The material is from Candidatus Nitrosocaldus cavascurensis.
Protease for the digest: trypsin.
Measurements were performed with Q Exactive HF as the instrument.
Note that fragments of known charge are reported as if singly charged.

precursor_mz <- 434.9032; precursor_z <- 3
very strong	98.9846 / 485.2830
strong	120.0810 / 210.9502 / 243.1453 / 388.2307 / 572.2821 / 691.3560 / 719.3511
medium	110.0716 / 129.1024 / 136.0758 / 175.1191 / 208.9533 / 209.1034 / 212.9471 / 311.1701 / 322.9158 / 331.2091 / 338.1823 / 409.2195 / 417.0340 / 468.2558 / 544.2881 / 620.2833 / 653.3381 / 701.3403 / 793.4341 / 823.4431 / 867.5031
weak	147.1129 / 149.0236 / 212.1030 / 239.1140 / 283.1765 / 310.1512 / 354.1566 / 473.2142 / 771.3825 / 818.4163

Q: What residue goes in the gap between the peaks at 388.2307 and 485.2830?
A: Gap: 97.0523 | Match: proline (P) | Residue mass: 97.0528

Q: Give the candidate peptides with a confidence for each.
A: VTHAYFVPGGVR - 0.99

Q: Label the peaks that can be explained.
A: imm H at 110.0716, imm F at 120.0810, imm Y at 136.0758, y1 at 175.1191, int(HA) at 209.1034, int(PGG) at 212.1030, int(TH) at 239.1140, y5++ at 243.1453, int(THA) at 310.1512, int(VPGG) at 311.1701, y3 at 331.2091, b3 at 338.1823, y4 at 388.2307, b4 at 409.2195, y5-NH3 at 468.2558, int(THAY) at 473.2142, y5 at 485.2830, a5 at 544.2881, b5 at 572.2821, a6 at 691.3560, b6-H2O at 701.3403, b6 at 719.3511, b7 at 818.4163

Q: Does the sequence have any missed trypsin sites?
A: Missed sites: 0.

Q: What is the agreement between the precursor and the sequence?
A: By calculation the m/z is 434.9033, which means an error of -0.2 ppm.

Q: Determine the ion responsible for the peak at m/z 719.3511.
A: The peak at m/z 719.3511 is the ion b6, which here means the first 6 residues (VTHAYF), charge 1+.

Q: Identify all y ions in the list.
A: y1, y3, y4 and y5.